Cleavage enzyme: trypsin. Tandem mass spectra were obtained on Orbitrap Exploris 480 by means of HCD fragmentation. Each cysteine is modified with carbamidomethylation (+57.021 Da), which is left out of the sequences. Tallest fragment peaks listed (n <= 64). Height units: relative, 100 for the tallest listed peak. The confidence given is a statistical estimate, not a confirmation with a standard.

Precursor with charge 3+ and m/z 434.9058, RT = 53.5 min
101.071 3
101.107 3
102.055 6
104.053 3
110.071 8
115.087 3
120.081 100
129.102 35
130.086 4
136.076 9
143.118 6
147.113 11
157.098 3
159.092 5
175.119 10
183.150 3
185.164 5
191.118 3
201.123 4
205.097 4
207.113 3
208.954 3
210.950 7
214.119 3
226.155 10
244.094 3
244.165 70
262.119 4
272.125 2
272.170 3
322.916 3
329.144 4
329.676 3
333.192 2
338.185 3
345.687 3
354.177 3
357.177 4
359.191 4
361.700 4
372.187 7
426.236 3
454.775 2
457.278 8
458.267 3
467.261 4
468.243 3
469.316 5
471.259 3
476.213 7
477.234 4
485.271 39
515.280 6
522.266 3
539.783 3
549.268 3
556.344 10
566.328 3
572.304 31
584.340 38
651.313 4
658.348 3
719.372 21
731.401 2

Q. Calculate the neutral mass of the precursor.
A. By the relation M = (m/z − 1.00728) × 3, M is 1301.696 Da.

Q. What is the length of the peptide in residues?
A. Residue count: 13.

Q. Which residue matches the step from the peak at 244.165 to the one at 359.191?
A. The residue matching the gap of 115.026 is aspartate (D), residue mass 115.027.

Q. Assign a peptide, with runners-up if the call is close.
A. KGGELVFGGVDPK
Match confidence: 99%
Competing matches: nothing close

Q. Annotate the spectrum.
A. 120.081: imm F; 244.165: y2; 485.271: b5; 584.340: b6; 129.102: y1-H2O; 572.304: y6; 719.372: y7; 147.113: y1; 556.344: a6; 226.155: y2-H2O; 457.278: a5; 372.187: b4; 515.280: y5; 102.055: imm E; 130.086: y1-NH3; 359.191: y3; 205.097: internal FG; 329.144: internal GGVD; 467.261: b5-H2O; 357.177: internal GGEL; 262.119: internal FGG; 354.177: b4-H2O; 157.098: internal GV; 214.119: internal GGV; 468.243: b5-NH3; 566.328: b6-H2O; 244.094: internal GGE; 101.107: a1; 272.125: internal GVD; 731.401: b7

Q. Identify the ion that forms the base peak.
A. The signal at m/z 120.081 is annotated imm F: the immonium ion of phenylalanine.

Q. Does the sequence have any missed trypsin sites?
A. 1; cleavage was missed after K1.